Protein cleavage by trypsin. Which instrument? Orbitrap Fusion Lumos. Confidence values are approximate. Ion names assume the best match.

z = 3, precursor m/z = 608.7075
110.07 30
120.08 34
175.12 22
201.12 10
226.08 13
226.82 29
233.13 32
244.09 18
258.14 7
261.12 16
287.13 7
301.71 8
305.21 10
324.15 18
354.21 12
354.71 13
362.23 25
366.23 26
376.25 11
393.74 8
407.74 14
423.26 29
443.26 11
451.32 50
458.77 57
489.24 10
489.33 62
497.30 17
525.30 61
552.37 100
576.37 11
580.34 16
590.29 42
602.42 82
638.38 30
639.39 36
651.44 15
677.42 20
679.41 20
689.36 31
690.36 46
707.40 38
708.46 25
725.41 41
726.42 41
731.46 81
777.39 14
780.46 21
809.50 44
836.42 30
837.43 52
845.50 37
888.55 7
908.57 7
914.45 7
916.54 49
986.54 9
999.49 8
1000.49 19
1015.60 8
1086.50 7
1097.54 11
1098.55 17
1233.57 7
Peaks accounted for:
| m/z | ion |
|---|---|
| 451.32 | y1 +K[+304.2071] |
| 552.37 | y2 +T |
| 651.44 | y3 +V |
| 708.46 | y4 +G |
| 809.50 | y5 +T |
| 908.57 | y6 +V |
| 376.25 | b1 +[+304.2071]-A |
| 489.33 | b2 +L |
| 602.42 | b3 +I |
| 731.46 | b4 +Q[+0.9840] |
| 845.50 | b5 +N |
| 916.54 | b6 +A |
| 1015.60 | b7 +V |
| 888.55 | a6 |
| 258.14 | int. VTG |
| 305.21 | intact tag |
Sequences that fit: {"[+304.2071]-ALIQ[+0.9840]NAVTGVTK[+304.2071]": "99%"}
Elemental formula: C69[13C]14H144N16[15N]4O24 | Calculated mass: 1823.1013 Da | Precursor mass error: -0.4 ppm | Share of listed intensity explained: 35% | Cleavages seen: 11 of 11 | Neutral mass: 1823.101 Da